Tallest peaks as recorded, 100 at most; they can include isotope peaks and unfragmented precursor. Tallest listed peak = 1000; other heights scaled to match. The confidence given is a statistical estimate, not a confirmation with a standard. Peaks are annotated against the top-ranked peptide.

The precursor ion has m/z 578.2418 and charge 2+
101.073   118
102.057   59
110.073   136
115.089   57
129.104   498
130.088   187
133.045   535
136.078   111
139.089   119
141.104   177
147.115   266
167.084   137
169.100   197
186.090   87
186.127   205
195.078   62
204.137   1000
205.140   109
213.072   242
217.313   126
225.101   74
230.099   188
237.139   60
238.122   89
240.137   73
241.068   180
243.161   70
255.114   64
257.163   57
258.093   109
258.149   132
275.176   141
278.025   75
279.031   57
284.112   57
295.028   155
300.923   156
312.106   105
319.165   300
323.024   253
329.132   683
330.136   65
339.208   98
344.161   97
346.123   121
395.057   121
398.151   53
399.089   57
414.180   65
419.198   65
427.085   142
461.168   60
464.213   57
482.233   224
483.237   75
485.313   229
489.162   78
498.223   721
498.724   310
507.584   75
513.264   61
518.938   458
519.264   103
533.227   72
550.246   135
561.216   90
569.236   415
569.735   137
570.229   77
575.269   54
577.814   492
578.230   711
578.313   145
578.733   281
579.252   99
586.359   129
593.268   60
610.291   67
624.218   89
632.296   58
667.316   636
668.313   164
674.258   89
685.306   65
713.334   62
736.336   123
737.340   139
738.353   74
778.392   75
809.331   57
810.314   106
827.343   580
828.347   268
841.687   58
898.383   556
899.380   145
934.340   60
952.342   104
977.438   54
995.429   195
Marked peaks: 147.115 is y(1); 204.137 is y(2); 319.165 is y(3); 482.233 is y(4); 610.291 is y(5); 667.316 is y(6); 827.343 is y(7); 414.180 is y(7)²⁺; 898.383 is y(8); 995.429 is y(9); 498.223 is y(9)²⁺; 258.093 is b(2); 329.132 is b(3); 489.162 is b(4); 952.342 is b(8); 129.104 is y(1)-H2O; 130.088 is y(1)-NH3; 186.127 is y(2)-H2O; 593.268 is y(5)-NH3; 809.331 is y(7)-H2O; 810.314 is y(7)-NH3; 977.438 is y(9)-H2O; 934.340 is b(8)-H2O; 133.045 is a(1); 230.099 is a(2); 461.168 is a(4); 569.236 is precursor-H2O²⁺; 141.104 is internal PA-CO; 169.100 is internal PA; 186.090 is internal GQ; 346.123 is internal C[Carbamidomethyl]GQ; 101.073 is imm(Q); 136.078 is imm(Y); 205.140 is y(2) isotope; 330.136 is b(3) isotope; 483.237 is y(4) isotope; 498.724 is y(9)²⁺ isotope; 569.735 is precursor-H2O²⁺ isotope; 668.313 is y(6) isotope; 828.347 is y(7) isotope; 899.380 is y(8) isotope
Putative peptide: C[Carbamidomethyl]PAC[Carbamidomethyl]GQYDGK [99%]
Chemical formula: C46H70N14O17S2 | Theoretical neutral mass: 1154.4485 Da | Precursor mass error: +17.8 ppm | Bonds covered: 9 of 9 | Observed mass: 1154.469 Da | Order not fixed by the main ion series: none

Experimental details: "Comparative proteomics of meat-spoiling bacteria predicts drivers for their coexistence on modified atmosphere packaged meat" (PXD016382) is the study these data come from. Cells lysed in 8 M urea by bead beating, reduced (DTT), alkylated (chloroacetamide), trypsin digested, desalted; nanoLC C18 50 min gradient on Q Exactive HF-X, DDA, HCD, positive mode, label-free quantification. Experimental condition: material: bacterial cells; medium: meat simulation medium; time: exponential growth phase. Protease: trypsin. Measured on Q Exactive HF-X (HCD).